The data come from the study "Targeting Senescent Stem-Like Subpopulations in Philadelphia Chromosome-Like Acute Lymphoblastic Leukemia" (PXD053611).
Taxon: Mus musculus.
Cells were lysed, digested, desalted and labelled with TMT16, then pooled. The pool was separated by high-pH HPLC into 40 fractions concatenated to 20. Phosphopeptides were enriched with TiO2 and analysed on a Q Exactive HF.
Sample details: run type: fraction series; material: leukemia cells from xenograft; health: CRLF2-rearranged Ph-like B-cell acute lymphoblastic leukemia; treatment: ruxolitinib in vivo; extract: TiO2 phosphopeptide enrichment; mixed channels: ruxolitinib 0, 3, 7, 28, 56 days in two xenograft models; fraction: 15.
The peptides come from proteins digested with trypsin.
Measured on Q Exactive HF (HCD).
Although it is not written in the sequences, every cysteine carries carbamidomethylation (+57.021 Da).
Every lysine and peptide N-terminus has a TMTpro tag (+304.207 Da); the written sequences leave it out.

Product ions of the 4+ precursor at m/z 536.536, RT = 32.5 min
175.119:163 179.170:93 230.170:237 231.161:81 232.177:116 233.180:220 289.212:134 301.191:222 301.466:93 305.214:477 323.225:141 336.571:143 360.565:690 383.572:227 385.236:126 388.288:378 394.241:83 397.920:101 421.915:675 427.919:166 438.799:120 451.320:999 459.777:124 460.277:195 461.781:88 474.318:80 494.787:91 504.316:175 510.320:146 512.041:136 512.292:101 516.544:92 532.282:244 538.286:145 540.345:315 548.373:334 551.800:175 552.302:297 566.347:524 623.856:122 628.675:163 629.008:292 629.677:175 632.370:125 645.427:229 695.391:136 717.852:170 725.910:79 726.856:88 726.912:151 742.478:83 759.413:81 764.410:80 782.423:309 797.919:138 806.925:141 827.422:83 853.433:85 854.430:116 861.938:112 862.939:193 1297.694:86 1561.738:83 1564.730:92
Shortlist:
1) RKADS(+79.97)DSEDK | confident
Elemental formula: C68[13C]21H151N18[15N]6O33P
Calculated monoisotopic mass: 2142.1140 Da
Intensity explained: 37%
Bond coverage: 6 of 9
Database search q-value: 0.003
Source protein: Chromobox protein homolog 1 (Cbx1, P83917)
Neutral mass: 2142.115 Da
Order not fixed by the main ion series: K2-D4, S5-D6
Peak identities:
- 451.32: y1
- 566.35: y2
- 695.39: y3
- 782.42: y4
- 231.16: b1^2
- 540.35: b4^2
- 360.57: b4^3
- 764.41: y4-18
- 438.80: b2-17^2
- 474.32: b3-17^2
- 632.37: b6-98^2
- 797.92: b9-98^2
- 512.04: precursor-98^4
- 532.28: precursor-17^4
- 305.21: whole tag
- 512.29: precursor-98^4 13C